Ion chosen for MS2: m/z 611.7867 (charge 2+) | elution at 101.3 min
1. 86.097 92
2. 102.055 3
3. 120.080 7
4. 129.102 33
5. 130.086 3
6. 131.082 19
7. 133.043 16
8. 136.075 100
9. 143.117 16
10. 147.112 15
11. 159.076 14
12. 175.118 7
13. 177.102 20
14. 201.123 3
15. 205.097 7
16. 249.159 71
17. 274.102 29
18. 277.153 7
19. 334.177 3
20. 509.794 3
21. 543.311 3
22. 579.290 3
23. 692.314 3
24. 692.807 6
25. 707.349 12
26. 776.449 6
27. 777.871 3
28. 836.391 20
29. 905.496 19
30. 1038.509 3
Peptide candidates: {"SADLEQFEQR": 0.99}
Mods: none
Molecular formula: C51H79N15O20
Theoretical neutral mass: 1221.5626 Da
Precursor error: -3.1 ppm
Source protein: Lon protease (lon-I, Q88MX5)
Protein's organism: Pseudomonas putida
Residues the ladder does not order: S1-A2, F7-Q9
Annotated peaks: 175.118 (y1+ +R); 579.290 (y4+ +FEQ); 707.349 (y5+ +Q); 836.391 (y6+ +E); 159.076 (b2+ +SA); 274.102 (b3+ +D); 131.082 (a2+); 86.097 (immonium L/I); 102.055 (immonium E); 120.080 (immonium F)

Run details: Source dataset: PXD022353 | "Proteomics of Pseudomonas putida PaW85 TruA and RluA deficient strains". Material from Pseudomonas putida KT2440 was analysed. Sample conditions: strain: PaW85 (KT2440 isogenic); material: whole cells; genotype: wild type; medium: M9 glucose + casamino acids; time: mid-log phase. The protease used was trypsin. Which instrument? LTQ Orbitrap XL.